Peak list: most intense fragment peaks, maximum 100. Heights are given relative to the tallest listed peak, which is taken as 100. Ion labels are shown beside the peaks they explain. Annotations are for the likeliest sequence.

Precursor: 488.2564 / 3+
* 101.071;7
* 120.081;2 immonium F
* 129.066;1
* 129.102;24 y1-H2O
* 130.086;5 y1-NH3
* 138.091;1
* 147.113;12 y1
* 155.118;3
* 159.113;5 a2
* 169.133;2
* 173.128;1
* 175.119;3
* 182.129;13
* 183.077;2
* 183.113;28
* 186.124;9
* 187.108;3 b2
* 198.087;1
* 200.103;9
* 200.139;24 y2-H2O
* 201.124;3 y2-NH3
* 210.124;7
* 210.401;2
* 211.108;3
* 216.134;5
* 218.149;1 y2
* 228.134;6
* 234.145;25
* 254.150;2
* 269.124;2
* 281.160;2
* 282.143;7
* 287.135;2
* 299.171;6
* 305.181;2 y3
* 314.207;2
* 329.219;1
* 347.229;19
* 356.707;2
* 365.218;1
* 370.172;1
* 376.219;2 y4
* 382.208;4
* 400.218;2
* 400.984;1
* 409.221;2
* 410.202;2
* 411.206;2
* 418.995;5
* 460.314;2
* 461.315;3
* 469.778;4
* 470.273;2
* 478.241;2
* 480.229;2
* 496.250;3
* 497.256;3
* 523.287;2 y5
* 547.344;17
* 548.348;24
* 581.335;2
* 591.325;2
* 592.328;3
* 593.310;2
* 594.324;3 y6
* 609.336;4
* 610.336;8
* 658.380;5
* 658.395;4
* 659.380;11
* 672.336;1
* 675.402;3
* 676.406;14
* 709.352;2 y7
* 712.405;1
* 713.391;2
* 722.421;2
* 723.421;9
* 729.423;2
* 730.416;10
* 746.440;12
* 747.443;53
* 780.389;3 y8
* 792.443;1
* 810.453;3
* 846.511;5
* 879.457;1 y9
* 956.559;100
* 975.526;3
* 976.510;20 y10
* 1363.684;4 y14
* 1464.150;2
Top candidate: VSDGKPVAN[+0.9840]AFASAK - fairly confident
Modified residues: deamidation on N9; Calculated mass: 1461.7464 Da; Precursor mass error: +0.7 ppm; Bonds covered: 12 of 14; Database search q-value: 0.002; Residues the ladder does not order: D3-K5

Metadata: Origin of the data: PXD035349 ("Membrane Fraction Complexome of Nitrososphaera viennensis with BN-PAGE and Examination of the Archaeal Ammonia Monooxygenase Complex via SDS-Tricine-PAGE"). Source organism: Nitrososphaera viennensis EN76. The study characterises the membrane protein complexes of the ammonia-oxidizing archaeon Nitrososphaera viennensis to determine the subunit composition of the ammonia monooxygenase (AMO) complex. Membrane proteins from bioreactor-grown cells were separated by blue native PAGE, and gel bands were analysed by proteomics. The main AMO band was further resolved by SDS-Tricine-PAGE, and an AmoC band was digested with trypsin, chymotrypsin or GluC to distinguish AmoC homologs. Sample conditions: strain: EN76; material: membrane fraction; medium: freshwater medium with ammonium chloride and pyruvate; setting: continuous bioreactor culture; extract: n-dodecyl-beta-D-maltoside solubilised membrane proteins, gel bands. Digestion of the proteins employed trypsin. Instrument of acquisition: Q Exactive HF. Fragments with a clear isotope pattern were recalculated as singly charged ions.